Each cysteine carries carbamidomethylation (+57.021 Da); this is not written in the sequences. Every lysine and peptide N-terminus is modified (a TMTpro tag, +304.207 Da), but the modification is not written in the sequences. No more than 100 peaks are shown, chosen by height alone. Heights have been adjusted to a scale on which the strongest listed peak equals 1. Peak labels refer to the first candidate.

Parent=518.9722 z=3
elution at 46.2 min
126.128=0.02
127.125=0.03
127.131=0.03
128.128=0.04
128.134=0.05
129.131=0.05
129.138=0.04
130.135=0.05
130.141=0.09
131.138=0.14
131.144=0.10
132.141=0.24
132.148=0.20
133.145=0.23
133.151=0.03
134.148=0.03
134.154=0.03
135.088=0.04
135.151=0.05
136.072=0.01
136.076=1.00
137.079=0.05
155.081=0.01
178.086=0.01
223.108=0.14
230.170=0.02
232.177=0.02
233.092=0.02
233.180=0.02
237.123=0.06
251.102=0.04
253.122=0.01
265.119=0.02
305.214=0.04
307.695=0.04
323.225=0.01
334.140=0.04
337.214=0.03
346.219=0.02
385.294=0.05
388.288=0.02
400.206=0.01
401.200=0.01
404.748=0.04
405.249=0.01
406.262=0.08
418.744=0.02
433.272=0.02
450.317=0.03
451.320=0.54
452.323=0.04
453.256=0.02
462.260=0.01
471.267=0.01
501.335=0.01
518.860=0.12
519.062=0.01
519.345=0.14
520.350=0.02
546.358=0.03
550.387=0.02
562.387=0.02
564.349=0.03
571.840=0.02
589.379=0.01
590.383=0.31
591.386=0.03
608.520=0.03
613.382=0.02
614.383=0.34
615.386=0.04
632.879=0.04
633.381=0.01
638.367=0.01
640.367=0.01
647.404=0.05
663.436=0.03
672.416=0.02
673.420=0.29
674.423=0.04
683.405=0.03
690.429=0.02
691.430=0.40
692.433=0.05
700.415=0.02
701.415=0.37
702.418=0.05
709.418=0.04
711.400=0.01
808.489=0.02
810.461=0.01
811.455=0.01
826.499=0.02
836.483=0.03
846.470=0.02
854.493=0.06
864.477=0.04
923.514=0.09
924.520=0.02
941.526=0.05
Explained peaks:
451.320,y1
614.383,y2
307.695,y2 2+
701.415,y3
864.477,y4
406.262,b1
590.383,b3
691.430,b4
854.493,b5
941.526,b6
683.405,y3-H2O
846.470,y4-H2O
501.335,b2-H2O
673.420,b4-H2O
836.483,b5-H2O
923.514,b6-H2O
562.387,a3
663.436,a4
826.499,a5
223.108,YS-CO internal
233.092,YS-H2O internal
237.123,TY-CO internal
251.102,YS internal
265.119,TY internal
136.076,imm(Y)
305.214,whole tag
126.128,tag reporter
127.125,tag reporter
127.131,tag reporter
128.128,tag reporter
128.134,tag reporter
129.131,tag reporter
129.138,tag reporter
130.135,tag reporter
130.141,tag reporter
131.138,tag reporter
131.144,tag reporter
132.141,tag reporter
132.148,tag reporter
133.145,tag reporter
133.151,tag reporter
134.148,tag reporter
134.154,tag reporter
135.151,tag reporter
137.079,imm(Y) isotope
452.323,y1 isotope
591.386,b3 isotope
615.386,y2 isotope
674.423,b4-H2O isotope
692.433,b4 isotope
702.418,y3 isotope
924.520,b6-H2O isotope
Candidate sequences:
- TLATYSYK - near certain, 99%
Modified residues: only the fixed ones; Elemental formula: C60[13C]14H117N11[15N]4O20; Monoisotopic mass: 1553.8950 Da; Precursor mass error: -0.2 ppm; Bond coverage: 6 of 7; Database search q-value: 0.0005; Source protein: Cell division cycle protein 16 homolog (Cdc16, Q8R349); Protein positions: 147-154

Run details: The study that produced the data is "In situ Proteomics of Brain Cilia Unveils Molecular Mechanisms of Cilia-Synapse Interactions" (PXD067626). Organism of origin: Mus musculus. Sample conditions: extract: streptavidin-enriched biotinylated proteins; fraction: fraction 9. Enzyme used for proteolysis: trypsin. Frag. method: HCD.